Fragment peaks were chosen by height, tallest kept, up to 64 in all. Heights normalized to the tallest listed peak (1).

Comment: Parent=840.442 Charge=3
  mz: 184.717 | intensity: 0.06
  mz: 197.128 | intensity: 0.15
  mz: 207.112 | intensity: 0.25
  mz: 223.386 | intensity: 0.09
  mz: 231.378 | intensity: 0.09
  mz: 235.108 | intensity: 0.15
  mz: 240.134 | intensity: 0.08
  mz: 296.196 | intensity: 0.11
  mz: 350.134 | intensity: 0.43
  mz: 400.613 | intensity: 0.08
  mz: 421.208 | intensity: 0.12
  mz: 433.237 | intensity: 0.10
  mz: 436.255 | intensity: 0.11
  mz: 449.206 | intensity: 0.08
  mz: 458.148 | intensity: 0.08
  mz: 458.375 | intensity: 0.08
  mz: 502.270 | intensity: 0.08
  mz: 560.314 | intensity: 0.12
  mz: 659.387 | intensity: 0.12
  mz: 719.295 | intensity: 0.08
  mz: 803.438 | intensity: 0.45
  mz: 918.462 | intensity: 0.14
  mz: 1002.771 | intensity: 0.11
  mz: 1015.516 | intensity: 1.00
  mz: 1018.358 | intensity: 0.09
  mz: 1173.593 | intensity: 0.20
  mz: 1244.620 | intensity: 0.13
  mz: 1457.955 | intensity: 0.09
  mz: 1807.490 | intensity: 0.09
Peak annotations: PV internal = 197.128 | a2 = 207.112 | b2 = 235.108 | PVV internal = 296.196 | b3 = 350.134 | a4 = 421.208 | b4 = 449.206 | y5 = 560.314 | y6 = 659.387 | y8 = 803.438 | y9 = 918.462 | y10 = 1015.516 | y12 = 1173.593 | y13 = 1244.620
Call: SFDVLPVVTGFIASAPDGSVTNLGR
ID confidence: very likely
Formula: C113H179N29O36; Matched intensity: 72%; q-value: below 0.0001; Precursor neutral mass: 2518.304 Da

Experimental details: The biological source of the sample is Chlorobaculum tepidum TLS. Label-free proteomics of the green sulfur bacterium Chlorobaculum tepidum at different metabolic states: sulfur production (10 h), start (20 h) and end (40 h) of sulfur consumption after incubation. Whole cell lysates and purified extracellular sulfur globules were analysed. Conditions of this sample: material: whole cell lysate; time: 40 hours post incubation. The peptides come from proteins digested with trypsin. Note that fragmentation was by HCD.